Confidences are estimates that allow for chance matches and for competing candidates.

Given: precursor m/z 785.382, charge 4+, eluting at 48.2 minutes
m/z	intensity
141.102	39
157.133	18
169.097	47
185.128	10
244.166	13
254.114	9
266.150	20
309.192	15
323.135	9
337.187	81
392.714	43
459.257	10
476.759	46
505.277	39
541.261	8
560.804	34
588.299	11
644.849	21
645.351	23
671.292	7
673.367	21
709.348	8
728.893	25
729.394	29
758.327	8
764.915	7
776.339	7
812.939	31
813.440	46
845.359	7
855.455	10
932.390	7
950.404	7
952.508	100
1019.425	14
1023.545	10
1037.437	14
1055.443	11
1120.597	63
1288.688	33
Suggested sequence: ALSSSSSSSSSSPSSSTPAPAPAPAPAPVESQPK
Confidence: fairly high, 90%
Modified residues: none | Molecular formula: C131H212N36O53 | Calculated monoisotopic mass: 3137.5000 Da | Share of listed intensity explained: 88% | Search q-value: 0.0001 | Protein: Dihydrolipoamide acetyltransferase component of pyruvate dehydrogenase complex (KIW84_065047, A0A9D5A927) | Species: Pisum sativum | Order taken from the database: A1-L2, P13-T17, P18-A19, P20-A21, P22-A23, P28-V29, S31-Q32, P33-K34
Fragment ions: PA-CO internal 141.102, a2 157.133, PA internal 169.097, b2 185.128, y2 244.166, PAP internal 266.150, PAPA internal 337.187, y7++ 392.714, y4 459.257, y9++ 476.759, PAPAPA internal 505.277, PVESQ internal 541.261, y11++ 560.804, y5 588.299, y13++ 644.849, y13++ 13C 645.351, y15++ 728.893, y15++ 13C 729.394, b9-H2O 776.339, y17++ 812.939, y17++ 13C 813.440, y8 855.455, b11-H2O 950.404, y9 952.508, y10 1023.545, b12-H2O 1037.437, b12 1055.443, y11 1120.597, y13 1288.688

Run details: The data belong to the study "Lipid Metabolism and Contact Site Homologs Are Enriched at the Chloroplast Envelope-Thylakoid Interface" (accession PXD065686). The sample originates from Lathyrus oleraceus. Conditions of this sample: material: chloroplast membrane fraction; extract: sucrose gradient membrane fraction, in-gel tryptic digest. Proteins were subjected to digestion with trypsin. Acquisition was done on Orbitrap Eclipse.